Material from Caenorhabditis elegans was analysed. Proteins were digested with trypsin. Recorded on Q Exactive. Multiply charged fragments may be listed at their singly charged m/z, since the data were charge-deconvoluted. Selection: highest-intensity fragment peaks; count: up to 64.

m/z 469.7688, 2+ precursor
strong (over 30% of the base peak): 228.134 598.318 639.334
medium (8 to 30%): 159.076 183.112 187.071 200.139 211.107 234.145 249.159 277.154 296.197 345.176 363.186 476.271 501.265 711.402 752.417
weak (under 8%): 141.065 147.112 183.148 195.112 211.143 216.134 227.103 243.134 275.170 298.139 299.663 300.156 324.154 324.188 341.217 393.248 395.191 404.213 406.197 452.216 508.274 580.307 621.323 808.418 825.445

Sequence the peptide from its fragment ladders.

The neutral mass is 937.523 Da for the 2+ precursor at m/z 469.7688.

y ladder, starting at 19.018 for water plus a proton, read from the C-terminus:
y1 147.112: +128.094 = K
y? 275.170: +128.058 = maybe Q, or A + G; order not shown
y? 404.213: +129.043 = E
y? 501.265: +97.052 = P
y? 598.318: +97.053 = P
y? 711.402: +113.084 = L/I
y? 825.445: +114.043 = N
From the end of the y ladder to the whole peptide (MH+): 113.09 = L/I

Here is the b series, read from the N-terminus and starting from a proton (1.007):
b2 228.134: +227.127 = maybe A + R, or L/I + N, or Q + V; order not shown
b3 341.217: +113.083 = L/I

The steps fix LNLPPE{128.058}K, where a mass stands for residues that they leave open. L stands for leucine or isoleucine, which have the same mass.

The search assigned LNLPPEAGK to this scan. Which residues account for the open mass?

Gap 128.058 -> AG (128.059)
Peptide mass: 937.523 Da (calculated).

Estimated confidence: near certain
Fragment annotation: y6 = 598.318 | b2 = 228.134 | y5 = 501.265 | y7 = 711.402 | b2-NH3 = 211.107 | a2 = 200.139 | y6++ = 299.663 | y6-H2O = 580.307 | y3 = 275.170 | y8 = 825.445 | y1 = 147.112 | b3 = 341.217 | internal PPE = 324.154 | y8-NH3 = 808.418 | internal LP-CO = 183.148 | internal PPEA = 395.191 | y4 = 404.213 | internal LP = 211.143 | internal PPEAG = 452.216 | internal PE = 227.103 | internal PEA = 298.139 | internal PP = 195.112 | b3-NH3 = 324.188